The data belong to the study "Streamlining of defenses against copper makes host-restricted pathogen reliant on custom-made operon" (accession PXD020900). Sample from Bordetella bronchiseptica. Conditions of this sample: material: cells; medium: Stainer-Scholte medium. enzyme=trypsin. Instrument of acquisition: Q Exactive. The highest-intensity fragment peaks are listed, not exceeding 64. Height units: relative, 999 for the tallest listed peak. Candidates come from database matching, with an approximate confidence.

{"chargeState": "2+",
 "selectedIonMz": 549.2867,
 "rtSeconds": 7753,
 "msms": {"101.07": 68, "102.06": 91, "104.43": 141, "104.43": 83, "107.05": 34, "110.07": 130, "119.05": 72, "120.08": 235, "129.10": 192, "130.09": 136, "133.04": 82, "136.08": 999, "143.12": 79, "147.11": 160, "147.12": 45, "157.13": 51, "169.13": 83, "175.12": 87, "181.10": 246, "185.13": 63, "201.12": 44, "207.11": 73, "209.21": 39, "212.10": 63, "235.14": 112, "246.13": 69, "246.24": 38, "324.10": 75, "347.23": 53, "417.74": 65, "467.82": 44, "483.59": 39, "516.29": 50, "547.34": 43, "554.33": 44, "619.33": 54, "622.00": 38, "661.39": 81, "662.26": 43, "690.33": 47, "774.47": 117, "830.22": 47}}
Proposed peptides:
#1 YC[+57.0215]INSLSLK | high, 99%
Molecular formula: C48H80N12O15S | Theoretical neutral mass: 1096.5587 Da | Protein: Peptide methionine sulfoxide reductase MsrB (msrB, A0ABR4RKE4) | Location: 118-126 | Precursor neutral mass: 1096.559 Da | Order taken from the database: Y1-C2, S5-L6, S7-L8
Annotated peaks: 136.08 is Y immonium, 129.10 is y1-H2O+, 147.11 is y1+, 130.09 is y1-NH3+, 774.47 is y7+, 133.04 is C(cam) immonium, 661.39 is y6+, 324.10 is b2+, 347.23 is y3+, 547.34 is y5+